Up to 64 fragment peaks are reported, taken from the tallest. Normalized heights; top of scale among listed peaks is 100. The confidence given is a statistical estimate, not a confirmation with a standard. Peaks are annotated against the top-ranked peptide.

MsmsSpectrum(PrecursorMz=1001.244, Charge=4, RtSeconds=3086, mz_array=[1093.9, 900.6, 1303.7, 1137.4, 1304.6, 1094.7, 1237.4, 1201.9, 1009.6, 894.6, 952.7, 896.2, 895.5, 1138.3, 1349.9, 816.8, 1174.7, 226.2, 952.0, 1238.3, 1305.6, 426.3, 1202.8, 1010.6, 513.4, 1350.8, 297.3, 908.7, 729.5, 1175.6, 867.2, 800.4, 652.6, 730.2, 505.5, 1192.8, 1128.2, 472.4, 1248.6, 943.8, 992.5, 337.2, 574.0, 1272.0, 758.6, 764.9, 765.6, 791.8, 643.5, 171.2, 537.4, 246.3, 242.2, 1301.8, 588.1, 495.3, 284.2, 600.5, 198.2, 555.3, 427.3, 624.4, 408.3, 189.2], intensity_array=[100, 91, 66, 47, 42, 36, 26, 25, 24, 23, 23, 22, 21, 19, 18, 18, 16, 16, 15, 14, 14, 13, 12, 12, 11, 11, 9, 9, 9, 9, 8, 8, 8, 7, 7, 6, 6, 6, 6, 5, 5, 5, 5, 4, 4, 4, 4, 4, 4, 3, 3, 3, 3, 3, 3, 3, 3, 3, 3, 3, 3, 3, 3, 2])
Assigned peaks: 1093.9 y21++, 1303.7 b13, 1137.4 y22++, 1304.6 b13 isotope, 1237.4 y24++, 1201.9 y23++, 1009.6 y9, 1349.9 y26++, 816.8 y15++, 1174.7 b12, 952.0 y18++, 1010.6 y9 isotope, 908.7 b18++, 729.5 y21+++, 1175.6 b12 isotope, 867.2 y16++, 800.4 b8-H2O or b16++, 652.6 b13++, 505.5 y9++, 1192.8 y23-H2O++, 1128.2 y22-H2O++, 472.4 y4, 1272.0 y37+++, 758.6 y22+++, 764.9 b15++, 171.2 b2-H2O, 246.3 y2, 242.2 b3-H2O, 588.1 b12++, 600.5 y5, 408.3 y7++, 189.2 b2
Best hit: TSASDLSRGEGLEPQAESPSVLGTPISTHSPPSQQPEAR isolated at M+1
ID confidence: high
Modifications: none | Backbone bonds with an ion: 15 of 38 | From protein: Rho GTPase-activating protein 21 (Arhgap21, Q6DFV3) | Location: 1847-1885 | Observed mass: 4000.947 Da (M+1 peak) | Order not fixed by the main ion series: T1-S2, A3-L12, P14-Q15, P19-V21, L22-G23, P25-S30, S33-Q34, P36-E37, A38-R39

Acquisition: Organism(s): Mus musculus. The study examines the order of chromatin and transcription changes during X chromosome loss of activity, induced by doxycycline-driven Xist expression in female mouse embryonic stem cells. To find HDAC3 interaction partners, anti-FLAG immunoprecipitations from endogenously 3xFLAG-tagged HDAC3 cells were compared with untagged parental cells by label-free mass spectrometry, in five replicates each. Sample details: strain: TX1072 female embryonic stem cell line or derived clone; material: embryonic stem cell nuclear extract; extract: anti-FLAG immunoprecipitation, on-bead digest. enzyme=trypsin. Instrument = Orbitrap Fusion; fragmentation = HCD. Fragment tolerance: 0.5 m/z.